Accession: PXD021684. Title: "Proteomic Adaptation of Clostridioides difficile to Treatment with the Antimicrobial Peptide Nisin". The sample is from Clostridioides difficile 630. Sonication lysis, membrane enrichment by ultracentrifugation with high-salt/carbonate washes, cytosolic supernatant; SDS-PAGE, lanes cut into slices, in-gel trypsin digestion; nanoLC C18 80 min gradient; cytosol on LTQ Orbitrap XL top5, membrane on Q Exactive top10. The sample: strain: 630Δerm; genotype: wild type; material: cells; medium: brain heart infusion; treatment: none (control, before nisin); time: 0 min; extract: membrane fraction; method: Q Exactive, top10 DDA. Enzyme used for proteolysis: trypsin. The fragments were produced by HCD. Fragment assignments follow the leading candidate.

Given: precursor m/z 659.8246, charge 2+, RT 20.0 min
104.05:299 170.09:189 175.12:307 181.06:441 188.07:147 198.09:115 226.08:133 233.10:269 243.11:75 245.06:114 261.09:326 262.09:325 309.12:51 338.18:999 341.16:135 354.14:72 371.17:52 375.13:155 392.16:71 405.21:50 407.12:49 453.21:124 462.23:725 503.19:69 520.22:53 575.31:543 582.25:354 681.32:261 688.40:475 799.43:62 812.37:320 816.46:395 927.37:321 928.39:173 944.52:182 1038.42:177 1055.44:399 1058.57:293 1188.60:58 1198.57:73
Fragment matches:
y4	462.23
y5	575.31
y6	688.40
y7	816.46
b2	261.09
y1	175.12
imm. M	104.05
a2	233.10
y8	944.52
b3	375.13
internal NQ	243.11
b4	503.19
y7-NH3	799.43
internal NQQ	371.17
y3	405.21
Match: MENQQLLGTER (secure)
Modified residues: none | Backbone bonds with an ion: 8 of 10 | Protein match: Multidrug export protein MepA (CD630_15410, Q18C61) | Taxon: Clostridioides difficile
Likely interfering peptide: NM[Oxidation]QDMVEDYR [z=2] - b2 262.09, y2 338.18, y3 453.21, y4 582.25, y5 681.32, y8 1055.44